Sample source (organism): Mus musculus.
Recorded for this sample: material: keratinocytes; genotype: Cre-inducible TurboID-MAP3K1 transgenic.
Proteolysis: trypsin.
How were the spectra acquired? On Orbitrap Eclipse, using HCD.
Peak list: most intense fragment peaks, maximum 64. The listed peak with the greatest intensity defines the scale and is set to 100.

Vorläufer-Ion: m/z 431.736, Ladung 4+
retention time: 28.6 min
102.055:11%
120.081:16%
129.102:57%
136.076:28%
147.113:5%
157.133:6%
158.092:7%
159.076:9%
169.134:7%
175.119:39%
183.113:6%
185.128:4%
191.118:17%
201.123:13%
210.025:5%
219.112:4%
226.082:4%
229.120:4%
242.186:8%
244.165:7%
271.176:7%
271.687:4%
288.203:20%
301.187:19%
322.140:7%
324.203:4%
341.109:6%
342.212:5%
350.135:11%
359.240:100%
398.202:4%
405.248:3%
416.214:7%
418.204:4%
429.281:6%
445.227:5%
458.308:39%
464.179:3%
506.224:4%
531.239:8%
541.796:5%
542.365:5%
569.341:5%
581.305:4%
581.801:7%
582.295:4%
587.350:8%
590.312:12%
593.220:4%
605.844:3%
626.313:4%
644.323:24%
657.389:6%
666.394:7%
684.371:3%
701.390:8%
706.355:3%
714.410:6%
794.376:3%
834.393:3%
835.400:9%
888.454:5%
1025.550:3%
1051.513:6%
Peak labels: y(1) 147.113, y(2) 244.165, y(3) 301.187, y(4) 429.281, y(5) 542.365, y(5)²⁺ 271.687, y(6) 714.410, y(10)²⁺ 541.796, y(11)²⁺ 605.844, b(2) 229.120, y(1)-H2O 129.102, a(2) 201.123, Imm-E 102.055
Sequence: VEGDLKGPDVD[+57.0215]IKGPK (very low, 20%); alternatively VEGDLKGPD[+57.0215]VDIKGPK (very low, 20%); alternatively anything else (low, 60%)
Too few site-determining ions to place the modification firmly.